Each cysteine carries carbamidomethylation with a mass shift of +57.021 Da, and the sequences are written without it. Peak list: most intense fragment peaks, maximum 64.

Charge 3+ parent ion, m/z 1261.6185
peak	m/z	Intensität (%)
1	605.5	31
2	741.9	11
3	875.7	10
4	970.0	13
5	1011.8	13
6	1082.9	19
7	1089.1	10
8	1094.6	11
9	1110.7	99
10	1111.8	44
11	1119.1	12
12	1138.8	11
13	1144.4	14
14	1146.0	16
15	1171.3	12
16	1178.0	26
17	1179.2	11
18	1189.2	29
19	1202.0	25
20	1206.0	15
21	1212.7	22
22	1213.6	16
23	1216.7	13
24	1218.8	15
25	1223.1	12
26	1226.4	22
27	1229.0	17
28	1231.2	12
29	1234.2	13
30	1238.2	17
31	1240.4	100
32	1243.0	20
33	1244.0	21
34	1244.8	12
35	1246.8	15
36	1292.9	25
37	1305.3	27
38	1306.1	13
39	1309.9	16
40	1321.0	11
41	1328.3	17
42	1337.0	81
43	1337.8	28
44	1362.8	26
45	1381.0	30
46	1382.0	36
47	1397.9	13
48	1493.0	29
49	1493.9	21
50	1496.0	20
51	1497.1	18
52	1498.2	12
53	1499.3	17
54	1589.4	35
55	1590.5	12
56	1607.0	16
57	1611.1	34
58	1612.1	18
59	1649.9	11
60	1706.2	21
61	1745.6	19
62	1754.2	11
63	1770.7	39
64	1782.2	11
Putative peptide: RHPVDVCFVPIGDN[Deamidated]FTM[Oxidation]GIDDASYAINEFIKPK
P(correct): 0.35
Competing matches: RHPVDVCFVPIGDNFTM[Oxidation]GIDDASYAINEFIKPK isolated at M+1 [0.05]
Measured neutral mass: 3781.834 Da
Fragment assignments (first sequence):
b5 605.5
y7 875.7
b8 1011.8
b9 1110.7
b9 iso1 1111.8
y10-NH3 1206.0
y10 1223.1
b22-H2O^2 1229.0
y11-NH3 or a11 1292.9
y11 1309.9
b11 1321.0
y24^2 1337.0
y12 1381.0
b13 1493.0
b13 iso1 1493.9
y13 1496.0
y13 iso1 1497.1
y14 1611.1
y14 iso1 1612.1
b29^2 1649.9
y31^2 1745.6
b31^2 1770.7

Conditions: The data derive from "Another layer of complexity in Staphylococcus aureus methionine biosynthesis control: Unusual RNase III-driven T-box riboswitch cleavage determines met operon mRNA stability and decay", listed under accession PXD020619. This one is from Staphylococcus aureus subsp. aureus str. Newman. Sample details: strain: Newman; material: cells; medium: chemically defined medium without methionine; treatment: methionine addition after methionine deprivation; dose: 10 mM methionine; time: 60 min after methionine addition; method: Orbitrap Elite, label-free. The digestion used trypsin. Precursor fragmentation: CID. The fragment scans are low resolution (about ±0.5 m/z).